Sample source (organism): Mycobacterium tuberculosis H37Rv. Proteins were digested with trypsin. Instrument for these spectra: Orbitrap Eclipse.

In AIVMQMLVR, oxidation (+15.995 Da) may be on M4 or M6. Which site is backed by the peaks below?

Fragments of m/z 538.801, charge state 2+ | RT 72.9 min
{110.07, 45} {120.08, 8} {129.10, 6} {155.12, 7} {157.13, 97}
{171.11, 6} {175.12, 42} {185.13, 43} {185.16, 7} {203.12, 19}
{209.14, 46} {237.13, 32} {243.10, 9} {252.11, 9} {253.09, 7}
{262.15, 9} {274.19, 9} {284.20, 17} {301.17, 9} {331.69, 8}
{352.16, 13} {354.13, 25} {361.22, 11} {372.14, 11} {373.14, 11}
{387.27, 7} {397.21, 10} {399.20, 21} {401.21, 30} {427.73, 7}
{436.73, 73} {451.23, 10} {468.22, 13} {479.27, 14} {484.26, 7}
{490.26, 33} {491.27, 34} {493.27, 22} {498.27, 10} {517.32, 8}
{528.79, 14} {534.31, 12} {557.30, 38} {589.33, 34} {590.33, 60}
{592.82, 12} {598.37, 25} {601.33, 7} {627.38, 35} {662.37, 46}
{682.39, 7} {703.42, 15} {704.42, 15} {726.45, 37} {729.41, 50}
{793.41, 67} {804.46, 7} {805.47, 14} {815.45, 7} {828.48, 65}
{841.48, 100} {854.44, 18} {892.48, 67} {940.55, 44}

The location is M6: AIVMQM[+15.9949]LVR. The fragment evidence, y5++ at 331.69, y4 at 534.31 and y5 at 662.37, agrees with M6 but not with M4.

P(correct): 99%
Peaks accounted for: {"a2": 157.13, "y7": 892.48, "y6": 793.41, "y7-CH4SO": 828.48, "y6-CH4SO": 729.41, "y5": 662.37, "b2": 185.13, "y1": 175.12, "y5-CH4SO": 598.37, "b3": 284.20, "y4": 534.31, "y6++": 397.21, "y2": 274.19, "y5++": 331.69, "y3": 387.27}
Apparently also in the isolation window: HVDVPELLR, charge 2, m/z 539.31; its peaks: b2 237.13, b3 352.16, b4 451.23, y5 627.38, y6 726.45, y7 841.48, y8 940.55